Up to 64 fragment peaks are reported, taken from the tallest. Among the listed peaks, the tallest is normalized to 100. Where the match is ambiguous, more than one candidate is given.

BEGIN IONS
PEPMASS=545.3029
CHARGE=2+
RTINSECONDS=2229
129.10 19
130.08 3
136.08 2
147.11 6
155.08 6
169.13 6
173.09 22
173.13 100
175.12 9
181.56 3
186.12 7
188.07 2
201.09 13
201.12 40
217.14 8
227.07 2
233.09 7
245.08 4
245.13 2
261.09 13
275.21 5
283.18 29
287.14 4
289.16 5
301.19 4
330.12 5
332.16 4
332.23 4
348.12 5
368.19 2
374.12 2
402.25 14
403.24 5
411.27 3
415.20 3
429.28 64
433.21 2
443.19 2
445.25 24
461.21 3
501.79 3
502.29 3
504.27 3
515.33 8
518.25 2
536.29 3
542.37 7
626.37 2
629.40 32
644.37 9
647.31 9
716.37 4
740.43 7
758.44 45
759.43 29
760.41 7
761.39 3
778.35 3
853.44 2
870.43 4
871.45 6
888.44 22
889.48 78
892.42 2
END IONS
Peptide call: SLMESLPGKK
How sure: 0.99
Other possibilities: none close
Mods: none; Elemental formula: C47H84N12O15S; Theoretical neutral mass: 1088.5900 Da; Source protein: Tumor necrosis factor receptor superfamily member 11B (TNFRSF11B, O00300); Taxon: Homo sapiens; Measured neutral mass: 1088.591 Da; Order not fixed by the main ion series: none
Fragment ions: y1 at 147.11, y2 at 275.21, y3 at 332.23, y4 at 429.28, y5 at 542.37, y6 at 629.40, y7 at 758.44, y8 at 889.48, y8++ at 445.25, y9++ at 501.79, b2 at 201.12, b3 at 332.16, b4 at 461.21, y1-H2O at 129.10, y1-NH3 at 130.08, y4-H2O at 411.27, y7-H2O at 740.43, b4-H2O at 443.19, a2 at 173.13, a4 at 433.21, p-H2O++ at 536.29, int. PG at 155.08, int. GK at 186.12, int. LM-CO at 217.14, int. ME-CO at 233.09, int. LM at 245.13, int. ME at 261.09, int. PGK at 283.18, int. MES at 348.12

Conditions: Sample origin: Homo sapiens. enzyme=trypsin. The measurements used Orbitrap Eclipse as the mass spectrometer and HCD for fragmentation.